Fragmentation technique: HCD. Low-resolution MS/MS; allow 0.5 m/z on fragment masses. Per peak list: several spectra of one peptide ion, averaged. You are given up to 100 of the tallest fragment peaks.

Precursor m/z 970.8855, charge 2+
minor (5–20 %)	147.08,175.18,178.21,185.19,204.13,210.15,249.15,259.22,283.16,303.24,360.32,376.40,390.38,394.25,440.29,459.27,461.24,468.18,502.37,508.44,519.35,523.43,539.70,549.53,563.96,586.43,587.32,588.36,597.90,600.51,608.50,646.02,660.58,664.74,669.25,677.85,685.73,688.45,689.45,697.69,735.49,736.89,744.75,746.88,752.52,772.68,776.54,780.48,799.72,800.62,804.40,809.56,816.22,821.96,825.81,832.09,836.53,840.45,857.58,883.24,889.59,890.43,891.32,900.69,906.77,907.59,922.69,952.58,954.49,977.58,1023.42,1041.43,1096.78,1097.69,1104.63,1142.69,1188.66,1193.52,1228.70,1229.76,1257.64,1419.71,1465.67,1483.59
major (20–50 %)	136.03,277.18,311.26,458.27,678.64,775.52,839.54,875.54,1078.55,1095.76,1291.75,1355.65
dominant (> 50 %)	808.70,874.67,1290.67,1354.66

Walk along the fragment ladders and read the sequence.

Precursor neutral mass is 1939.756 Da (m/z 970.8855, charge state 2+).

Take water plus a proton (19.018) as the start and read the y series from the C-terminus:
y1 175.18: +156.16 = R
y(n) 303.24: +128.06 = a gap that may be K/Q, or A + G (this step gives no order)
y(n) 390.38: +87.14 = S
y(n) 461.24: +70.86 = A
y(n) 608.50: +147.26 = maybe F, or M(+15.99)
y(n) 752.52: +144.02 = a gap that may be G + S (this step gives no order)
y(n) 839.54: +87.02 = S
y(n) 954.49: +114.95 = D
y(n) 1041.43: +86.94 = S
y(n) 1142.69: +101.26 = T
y(n) 1257.64: +114.95 = D
y(n) 1354.66: +97.02 = P
y(n) 1483.59: +128.93 = E
From: last y ion; to: whole peptide (MH+); difference: 457.17 = a gap, not read here

Reading from the N-terminal end, the b series starts at a proton (1.007):
b2 311.26: +310.25 = a gap that may be F + Y, or M(+15.99) + Y (this step gives no order)
b3 458.27: +147.01 = maybe F, or M(+15.99)
b4 587.32: +129.05 = E

That gives <310.25><147.01>EPDTSDS<144.02><147.26>AS<128.06>R; these steps do not settle the rest.

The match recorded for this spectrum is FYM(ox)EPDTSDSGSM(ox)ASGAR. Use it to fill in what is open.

FY accounts for the 310.25 gap (calc. 310.132).
M(ox) accounts for the 147.01 gap (calc. 147.035).
GS accounts for the 144.02 gap (calc. 144.053).
M(ox) accounts for the 147.26 gap (calc. 147.035).
GA accounts for the 128.06 gap (calc. 128.059).
Whole peptide: calculated 1939.756 Da, measured 1939.756.

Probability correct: 99%
Annotated peaks: Y immonium = 136.03, y(1) = 175.18, a(2) = 283.16, y(3) = 303.24, b(2) = 311.26, y(4) = 390.38, b(3)-H2O = 440.29, b(3) = 458.27, b(3) isotope = 459.27, y(5) = 461.24, b(4) = 587.32, y(6) = 608.50, y(14)++ = 677.85, y(8)-NH3 = 735.49, y(8) = 752.52, y(16)++ = 816.22, y(9) = 839.54, y(9) isotope = 840.45, y(10) = 954.49, y(11)-H2O = 1023.42, y(11) = 1041.43, y(12) = 1142.69, y(13) = 1257.64, y(14) = 1354.66, y(14) isotope = 1355.65, y(15)-H2O = 1465.67, y(15) = 1483.59